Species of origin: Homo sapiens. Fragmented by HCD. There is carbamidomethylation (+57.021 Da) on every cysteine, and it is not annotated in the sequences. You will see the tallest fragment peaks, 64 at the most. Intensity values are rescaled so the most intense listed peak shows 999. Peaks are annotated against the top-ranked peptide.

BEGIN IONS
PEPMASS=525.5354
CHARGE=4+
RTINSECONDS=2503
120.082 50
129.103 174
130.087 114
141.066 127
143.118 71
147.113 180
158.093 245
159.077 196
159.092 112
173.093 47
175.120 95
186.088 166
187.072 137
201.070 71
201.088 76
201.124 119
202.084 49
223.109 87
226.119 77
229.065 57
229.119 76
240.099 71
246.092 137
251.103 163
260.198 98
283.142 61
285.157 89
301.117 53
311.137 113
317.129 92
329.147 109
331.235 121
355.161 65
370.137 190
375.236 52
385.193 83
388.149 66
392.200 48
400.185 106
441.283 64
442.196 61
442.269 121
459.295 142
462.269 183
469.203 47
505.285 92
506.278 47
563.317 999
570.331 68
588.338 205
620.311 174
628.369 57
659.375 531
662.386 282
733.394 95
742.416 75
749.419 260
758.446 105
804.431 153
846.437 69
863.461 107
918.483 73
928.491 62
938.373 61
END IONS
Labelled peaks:
147.11 → y1 +K
260.20 → y2 +L
331.24 → y3 +A
459.30 → y4 +Q
588.34 → y5 +E
659.38 → y6 +A
758.45 → y7 +V
186.09 → b2 +NA
285.16 → b3 +V
129.10 → y1-H2O
130.09 → y1-NH3
441.28 → y4-H2O
442.27 → y4-NH3
570.33 → y5-H2O
158.09 → a2
311.14 → int AEQ-H2O
329.15 → int AEQ
400.19 → int AEQA
159.09 → immonium W
Possible identities:
- NAVEWNKKEELVAEQALK (confident)
Modified residues: none
Calculated mass: 2098.1059 Da
Precursor mass error: +3.2 ppm
Cleavages seen: 9 of 17
Taxon: Homo sapiens
Observed mass: 2098.112 Da